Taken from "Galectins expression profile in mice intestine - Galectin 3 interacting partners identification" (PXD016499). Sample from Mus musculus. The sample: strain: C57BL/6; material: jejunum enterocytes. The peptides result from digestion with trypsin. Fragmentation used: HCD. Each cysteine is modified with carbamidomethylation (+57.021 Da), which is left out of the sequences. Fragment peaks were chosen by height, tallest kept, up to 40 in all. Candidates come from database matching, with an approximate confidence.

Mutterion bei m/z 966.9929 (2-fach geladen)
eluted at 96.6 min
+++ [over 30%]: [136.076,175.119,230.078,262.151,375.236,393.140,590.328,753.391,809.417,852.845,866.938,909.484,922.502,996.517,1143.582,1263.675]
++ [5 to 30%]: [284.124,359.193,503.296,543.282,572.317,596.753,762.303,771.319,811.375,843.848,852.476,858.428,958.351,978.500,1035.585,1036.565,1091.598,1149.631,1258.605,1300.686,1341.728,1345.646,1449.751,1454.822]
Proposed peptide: LSPGEWNNLIGATYIER - 99%
Modifications: none; Calculated monoisotopic mass: 1931.9741 Da; Precursor error: -1.5 ppm; Share of listed intensity explained: 39%; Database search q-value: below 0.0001; From protein: Threonine synthase-like 1 (Thnsl1, Q8BH55); Protein positions: 275-291; Observed mass: 1931.971 Da
Interpreted peaks:
- 136.08: imm. Y
- 175.12: y1
- 284.12: PGE internal
- 809.42: y7
- 858.43: y15-NH3^2+
- 866.94: y15^2+
- 922.50: y8
- 1035.59: y9
- 1149.63: y10
- 1263.68: y11
- 1449.75: y12